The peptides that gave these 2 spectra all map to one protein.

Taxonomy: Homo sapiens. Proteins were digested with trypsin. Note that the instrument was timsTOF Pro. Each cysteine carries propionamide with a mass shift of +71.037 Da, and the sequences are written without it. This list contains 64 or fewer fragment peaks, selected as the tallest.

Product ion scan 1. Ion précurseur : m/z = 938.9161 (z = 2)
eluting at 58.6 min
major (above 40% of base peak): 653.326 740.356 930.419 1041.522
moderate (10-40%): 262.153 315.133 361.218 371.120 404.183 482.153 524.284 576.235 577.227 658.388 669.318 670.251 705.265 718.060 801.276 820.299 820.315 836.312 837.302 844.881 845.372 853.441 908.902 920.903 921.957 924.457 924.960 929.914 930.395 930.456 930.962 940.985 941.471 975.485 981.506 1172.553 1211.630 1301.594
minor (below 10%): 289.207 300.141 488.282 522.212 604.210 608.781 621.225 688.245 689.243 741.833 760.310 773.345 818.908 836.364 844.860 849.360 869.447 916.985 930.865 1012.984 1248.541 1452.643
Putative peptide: TSQSGDEMTSLSEYVSR
Match confidence: very high, 99%
Assigned peaks: 262.15 (y2) | 361.22 (y3) | 404.18 (b4) | 524.28 (y4) | 576.24 (b6) | 653.33 (y5) | 688.25 (b7-NH3) | 705.27 (b7) | 740.36 (y6) | 836.31 (b8) | 836.36 (y15-NH3++) | 844.88 (y15++) | 853.44 (y7) | 929.91 (precursor-H2O++) | 930.40 (precursor-NH3++) | 930.42 (precursor-H2O++ isotope) | 1041.52 (y9) | 1172.55 (y10) | 1301.59 (y11)

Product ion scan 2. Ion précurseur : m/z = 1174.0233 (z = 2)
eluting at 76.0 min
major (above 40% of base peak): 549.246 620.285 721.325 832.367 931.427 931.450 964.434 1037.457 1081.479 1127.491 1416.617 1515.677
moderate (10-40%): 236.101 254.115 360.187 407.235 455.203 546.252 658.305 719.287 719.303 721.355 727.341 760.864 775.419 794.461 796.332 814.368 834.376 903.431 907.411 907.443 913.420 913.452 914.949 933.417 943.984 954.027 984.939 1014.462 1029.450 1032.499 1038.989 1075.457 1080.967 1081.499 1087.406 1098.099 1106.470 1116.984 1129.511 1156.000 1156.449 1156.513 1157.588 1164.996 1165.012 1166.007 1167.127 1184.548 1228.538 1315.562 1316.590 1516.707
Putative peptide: VSSPCCIVTSTYGWTANMER
Match confidence: very high, 99%
Assigned peaks: 549.25 (y4) | 620.29 (y5) | 658.31 (internal PCCIV) | 719.29 (b6) | 721.33 (y6) | 814.37 (b7-H2O) | 832.37 (b7) | 907.41 (y7) | 913.42 (b8-H2O) | 931.43 (b8) | 964.43 (y8) | 1014.46 (b9-H2O) | 1032.50 (b9) | 1037.46 (y17++) | 1080.97 (y18++) | 1127.49 (y9) | 1165.01 (precursor-H2O++) | 1228.54 (y10) | 1315.56 (y11) | 1416.62 (y12) | 1515.68 (y13)

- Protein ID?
  Heat shock protein HSP 90-beta (HSP90AB1, P08238).

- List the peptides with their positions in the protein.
  TSQSGDEMTSLSEYVSR (459-475), VSSPCCIVTSTYGWTANMER (585-604).

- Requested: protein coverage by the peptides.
  37 of 724 residues, which is 5%.